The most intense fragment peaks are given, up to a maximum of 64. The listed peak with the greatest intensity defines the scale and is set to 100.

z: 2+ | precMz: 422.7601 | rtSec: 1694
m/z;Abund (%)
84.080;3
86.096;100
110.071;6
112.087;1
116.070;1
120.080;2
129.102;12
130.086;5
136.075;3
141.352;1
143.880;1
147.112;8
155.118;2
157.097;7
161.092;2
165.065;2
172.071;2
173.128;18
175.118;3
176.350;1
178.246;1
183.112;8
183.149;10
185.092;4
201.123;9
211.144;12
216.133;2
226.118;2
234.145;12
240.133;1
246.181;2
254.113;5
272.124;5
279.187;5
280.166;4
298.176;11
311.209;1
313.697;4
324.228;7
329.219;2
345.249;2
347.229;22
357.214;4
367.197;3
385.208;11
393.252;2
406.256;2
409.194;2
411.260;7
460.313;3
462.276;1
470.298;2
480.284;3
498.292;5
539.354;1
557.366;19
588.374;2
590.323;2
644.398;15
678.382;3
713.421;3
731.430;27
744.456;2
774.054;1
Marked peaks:
147.112 → y1+ +K
234.145 → y2+ +S
347.229 → y3+ +L
460.313 → y4+ +I
557.366 → y5+ +P
279.187 → y5++
644.398 → y6+ +S
731.430 → y7+ +S
201.123 → b2+ +IS
385.208 → b4+ +SP
498.292 → b5+ +I
129.102 → y1-H2O+
130.086 → y1-NH3+
216.133 → y2-H2O+
329.219 → y3-H2O+
539.354 → y5-H2O+
313.697 → y6-H2O++
713.421 → y7-H2O+
357.214 → y7-H2O++
183.112 → b2-H2O+
367.197 → b4-H2O+
480.284 → b5-H2O+
173.128 → a2+
470.298 → a5+
157.097 → int. SP-CO
183.149 → int. PI-CO
185.092 → int. SP
211.144 → int. PI
254.113 → int. SSP-H2O
272.124 → int. SSP
280.166 → int. SPI-H2O
298.176 → int. SPI
324.228 → int. PIL
411.260 → int. SPIL
84.080 → imm K-NH3
86.096 → imm L/I
Best candidate: ISSPILSK
Estimated confidence: near certain
Precursor error: -1.1 ppm; Cleavages seen: 7 of 7; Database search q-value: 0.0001; Neutral mass: 843.506 Da; Residues the ladder does not order: none

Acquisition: Sample origin: Prevotella intermedia ATCC 25611 = DSM 20706. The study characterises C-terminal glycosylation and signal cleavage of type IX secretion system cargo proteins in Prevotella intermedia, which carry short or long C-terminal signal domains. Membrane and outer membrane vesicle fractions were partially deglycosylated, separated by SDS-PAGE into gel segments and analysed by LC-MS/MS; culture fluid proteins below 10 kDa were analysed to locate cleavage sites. Conditions of this sample: strain: ATCC 25611; medium: brain-heart infusion and tryptic soy broth with hemin, vitamin K and cysteine; time: 24 h growth. Digestion enzyme: trypsin. Recorded on Orbitrap Fusion Lumos.